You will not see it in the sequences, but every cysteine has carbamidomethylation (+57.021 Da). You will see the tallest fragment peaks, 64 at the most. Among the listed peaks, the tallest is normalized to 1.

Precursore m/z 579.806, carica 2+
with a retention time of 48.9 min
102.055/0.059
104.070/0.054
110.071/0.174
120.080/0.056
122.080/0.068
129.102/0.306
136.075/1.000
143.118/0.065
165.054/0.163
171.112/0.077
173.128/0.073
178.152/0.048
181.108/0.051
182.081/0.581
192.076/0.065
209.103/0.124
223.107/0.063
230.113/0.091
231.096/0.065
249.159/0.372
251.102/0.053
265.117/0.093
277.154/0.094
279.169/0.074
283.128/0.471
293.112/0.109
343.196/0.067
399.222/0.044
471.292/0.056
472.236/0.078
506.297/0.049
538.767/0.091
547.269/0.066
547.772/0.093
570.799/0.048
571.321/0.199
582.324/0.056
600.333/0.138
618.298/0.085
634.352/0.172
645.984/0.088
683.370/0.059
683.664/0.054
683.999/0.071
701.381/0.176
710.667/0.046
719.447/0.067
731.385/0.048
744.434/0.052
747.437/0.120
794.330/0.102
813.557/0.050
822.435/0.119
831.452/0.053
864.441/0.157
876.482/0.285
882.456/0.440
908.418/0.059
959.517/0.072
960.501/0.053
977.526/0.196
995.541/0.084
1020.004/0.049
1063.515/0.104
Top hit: YLKTQLETY (0.99)
PTMs: none
Bonds covered: 7 of 8
Order taken from the database: K3-T4
Labelled peaks: immonium E = 102.055, immonium Y = 136.075, y1 = 182.081, TQ internal = 230.113, ET internal = 231.096, a2 = 249.159, y2-H2O = 265.117, b2 = 277.154, y2 = 283.128, TQL internal = 343.196, LKTQ internal = 471.292, TQLE internal = 472.236, b4 = 506.297, precursor-H2O^2+ = 570.799, b5 = 634.352, a6 = 719.447, b6 = 747.437, y7-H2O = 864.441, b7 = 876.482, y7 = 882.456, b8-H2O = 959.517, b8-NH3 = 960.501, b8 = 977.526, y8 = 995.541

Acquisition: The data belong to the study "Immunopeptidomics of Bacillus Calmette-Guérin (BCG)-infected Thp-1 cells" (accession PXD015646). Sample conditions: organism: Homo sapiens infected with Mycobacterium bovis BCG; strain: THP-1; material: macrophage-like cells (PMA-differentiated); treatment: infection with BCG-GFP; extract: HLA class I-bound peptides (W6/32 immunoprecipitation); fraction: pooled odd HPLC fractions. No enzymatic digestion preceded the measurement of these peptides. The measurements were made on Orbitrap Fusion Lumos.